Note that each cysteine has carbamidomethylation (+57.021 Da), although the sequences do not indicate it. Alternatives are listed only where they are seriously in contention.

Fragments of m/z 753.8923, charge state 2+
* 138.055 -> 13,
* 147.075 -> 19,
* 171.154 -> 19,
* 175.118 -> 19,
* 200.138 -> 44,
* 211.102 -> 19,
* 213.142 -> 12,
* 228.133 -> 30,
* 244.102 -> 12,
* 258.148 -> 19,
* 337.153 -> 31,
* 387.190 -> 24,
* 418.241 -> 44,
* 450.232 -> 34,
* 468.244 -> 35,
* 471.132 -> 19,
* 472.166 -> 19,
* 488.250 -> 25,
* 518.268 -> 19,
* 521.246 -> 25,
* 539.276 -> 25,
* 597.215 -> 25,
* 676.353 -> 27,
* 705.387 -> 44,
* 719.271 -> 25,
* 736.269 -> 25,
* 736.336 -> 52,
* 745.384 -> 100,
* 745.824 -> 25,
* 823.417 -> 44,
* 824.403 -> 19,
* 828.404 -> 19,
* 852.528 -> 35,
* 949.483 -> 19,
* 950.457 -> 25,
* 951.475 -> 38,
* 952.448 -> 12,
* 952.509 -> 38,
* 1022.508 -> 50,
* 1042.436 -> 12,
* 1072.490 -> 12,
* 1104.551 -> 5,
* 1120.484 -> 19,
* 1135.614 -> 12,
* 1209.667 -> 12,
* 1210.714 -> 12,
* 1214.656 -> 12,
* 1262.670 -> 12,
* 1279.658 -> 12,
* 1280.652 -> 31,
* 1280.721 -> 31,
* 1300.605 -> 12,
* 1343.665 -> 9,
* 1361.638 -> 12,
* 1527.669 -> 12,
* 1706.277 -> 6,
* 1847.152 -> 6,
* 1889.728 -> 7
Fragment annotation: 676.353 y_6 | 823.417 y_7 +F | 951.475 y_8 +Q | 1022.508 y_9 +A | 1135.614 y_10 +L | 1279.658 y_12 +GS | 228.133 b_2 +QV | 258.148 y_2-18 | 387.190 y_3-18 | 468.244 b_5-17 | 539.276 b_6-17 | 1343.665 b_13-17 | 200.138 a_2 | 745.384 precursor-17^2
Peptide call: QVGSLAQFTAVEEK (prob. 0.90)
PTMs: none
Mass error: -1.7 ppm
Backbone bonds with an ion: 6 of 13
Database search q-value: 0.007
Observed mass: 1505.770 Da
Residues whose order the peaks leave open: Q1-V2, G3-S4, T9-K14

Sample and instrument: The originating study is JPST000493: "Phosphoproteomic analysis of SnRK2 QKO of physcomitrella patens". Sample conditions: organism: Physcomitrella patens. Cleavage enzyme: trypsin. The mass spectrometer was TripleTOF 5600.